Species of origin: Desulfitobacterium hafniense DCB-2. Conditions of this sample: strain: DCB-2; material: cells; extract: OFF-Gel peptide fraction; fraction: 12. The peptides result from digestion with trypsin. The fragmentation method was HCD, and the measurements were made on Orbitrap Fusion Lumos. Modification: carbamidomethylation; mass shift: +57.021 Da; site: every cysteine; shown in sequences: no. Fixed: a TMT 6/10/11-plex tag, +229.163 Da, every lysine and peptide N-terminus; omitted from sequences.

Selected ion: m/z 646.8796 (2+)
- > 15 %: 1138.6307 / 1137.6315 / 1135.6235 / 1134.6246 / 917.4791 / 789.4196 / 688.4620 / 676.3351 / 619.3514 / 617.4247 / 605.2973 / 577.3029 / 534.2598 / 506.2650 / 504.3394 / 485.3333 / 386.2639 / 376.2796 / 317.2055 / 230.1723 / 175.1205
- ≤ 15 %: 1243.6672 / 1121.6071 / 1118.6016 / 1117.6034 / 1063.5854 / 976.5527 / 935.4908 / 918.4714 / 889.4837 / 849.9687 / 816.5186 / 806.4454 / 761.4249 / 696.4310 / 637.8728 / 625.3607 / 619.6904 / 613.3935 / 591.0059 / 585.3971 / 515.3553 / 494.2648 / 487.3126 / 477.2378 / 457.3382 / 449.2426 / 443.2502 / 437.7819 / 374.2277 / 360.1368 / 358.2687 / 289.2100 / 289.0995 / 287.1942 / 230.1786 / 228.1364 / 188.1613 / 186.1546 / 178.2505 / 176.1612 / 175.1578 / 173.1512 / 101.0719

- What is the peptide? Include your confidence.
  SCQALQK - 99%

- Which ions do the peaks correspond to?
  230.1723 (whole tag), 676.3351 (b4), 605.2973 (b3), 789.4196 (b5), 376.2796 (y1), 504.3394 (y2), 577.3029 (a3), 917.4791 (b6), 317.2055 (b1), 688.4620 (y4), 617.4247 (y3), 358.2687 (y1-18), 477.2378 (b2), 449.2426 (a2), 976.5527 (y6), 289.2100 (a1), 761.4249 (a5), 360.1368 (int CQA), 816.5186 (y5), 487.3126 (y2-17), 637.8728 (precursor-18^2), 101.0719 (Q immonium), 889.4837 (a6)

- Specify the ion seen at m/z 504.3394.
  The peak at m/z 504.3394 is y2: the last 2 residues (QK), charge 1+.